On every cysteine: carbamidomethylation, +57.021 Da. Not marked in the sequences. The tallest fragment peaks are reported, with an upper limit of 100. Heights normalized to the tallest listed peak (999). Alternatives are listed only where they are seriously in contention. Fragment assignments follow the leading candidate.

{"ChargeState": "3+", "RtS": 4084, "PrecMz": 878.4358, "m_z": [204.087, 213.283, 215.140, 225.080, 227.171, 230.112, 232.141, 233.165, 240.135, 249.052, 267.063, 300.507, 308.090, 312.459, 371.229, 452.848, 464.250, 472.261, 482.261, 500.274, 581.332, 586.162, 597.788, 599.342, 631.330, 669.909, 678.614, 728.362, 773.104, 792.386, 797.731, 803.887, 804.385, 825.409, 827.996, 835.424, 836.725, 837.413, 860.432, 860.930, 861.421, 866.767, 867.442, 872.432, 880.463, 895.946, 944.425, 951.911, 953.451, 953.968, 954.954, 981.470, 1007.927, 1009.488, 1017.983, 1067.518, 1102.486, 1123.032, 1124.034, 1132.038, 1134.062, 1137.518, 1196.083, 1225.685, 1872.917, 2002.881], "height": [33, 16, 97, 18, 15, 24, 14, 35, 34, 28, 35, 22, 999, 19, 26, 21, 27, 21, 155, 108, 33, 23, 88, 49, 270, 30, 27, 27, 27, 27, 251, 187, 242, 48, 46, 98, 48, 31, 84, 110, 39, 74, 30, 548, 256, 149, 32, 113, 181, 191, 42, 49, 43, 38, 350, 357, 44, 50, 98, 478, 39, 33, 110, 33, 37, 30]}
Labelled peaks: 232.14 (y2 +GR), 631.33 (y5 +HVY), 597.79 (y9^2+), 803.89 (y13^2+), 860.43 (y14^2+ +L), 895.95 (y15^2+ +A), 953.45 (y16^2+ +D), 1017.98 (y17^2+ +E), 1067.52 (y18^2+ +V), 1132.04 (y19^2+ +E), 1196.08 (y20^2+ +K), 797.73 (y20^3+), 835.42 (y21^3+ +L), 371.23 (b3 +ELK), 500.27 (b4 +E), 599.34 (b5 +V), 1123.03 (y19-18^2+), 482.26 (b4-18), 581.33 (b5-18), 825.41 (b7-18), 215.14 (a2), 872.43 (parent-18^3+), 804.39 (y13^2+ isotope), 860.93 (y14^2+ isotope)
Rank 1: ELKEVEDALPVTDREYDHVYGR (confidence 50%); else EIKEVEDALPVTDREYDHVYGR (confidence 50%)
The I/L forms fit the peaks equally well.
Observed mass: 2632.286 Da

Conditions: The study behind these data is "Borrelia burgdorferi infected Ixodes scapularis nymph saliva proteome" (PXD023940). Experimental condition: organism: Ixodes scapularis; material: saliva. The protease used was trypsin. Instrument for these spectra: Q Exactive.